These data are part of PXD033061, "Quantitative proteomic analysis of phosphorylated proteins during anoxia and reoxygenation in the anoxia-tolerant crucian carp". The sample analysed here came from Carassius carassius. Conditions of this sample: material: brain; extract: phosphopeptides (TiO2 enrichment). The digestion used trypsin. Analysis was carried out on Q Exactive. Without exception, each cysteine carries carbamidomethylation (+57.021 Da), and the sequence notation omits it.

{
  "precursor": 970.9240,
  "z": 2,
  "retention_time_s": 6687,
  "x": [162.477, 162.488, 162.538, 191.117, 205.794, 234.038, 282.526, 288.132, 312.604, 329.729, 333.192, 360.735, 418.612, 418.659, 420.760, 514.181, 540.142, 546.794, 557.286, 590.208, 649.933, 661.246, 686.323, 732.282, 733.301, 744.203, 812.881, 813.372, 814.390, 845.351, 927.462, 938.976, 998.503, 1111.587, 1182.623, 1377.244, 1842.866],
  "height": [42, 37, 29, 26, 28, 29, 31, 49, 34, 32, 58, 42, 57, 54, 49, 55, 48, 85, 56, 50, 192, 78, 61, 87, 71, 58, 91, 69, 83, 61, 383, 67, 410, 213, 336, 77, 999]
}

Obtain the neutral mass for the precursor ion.
A neutral mass of 1939.833 Da follows from (m/z − 1.00728) × 2.

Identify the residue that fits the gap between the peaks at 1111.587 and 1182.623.
That is a gap of 71.036, so it matches alanine (A) (residue mass 71.037).

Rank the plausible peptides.
AFS(ph)EDEALALQESHWK - secure, 99%

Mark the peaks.
191.117 is a2+; 288.132 is b3-H3PO4+; 333.192 is y2+; 557.286 is y4+; 661.246 is b6-H3PO4+; 686.323 is y5+; 732.282 is b7-H3PO4+; 812.881 is y14-H3PO4++; 814.390 is y6+; 927.462 is y7+; 998.503 is y8+; 1111.587 is y9+; 1182.623 is y10+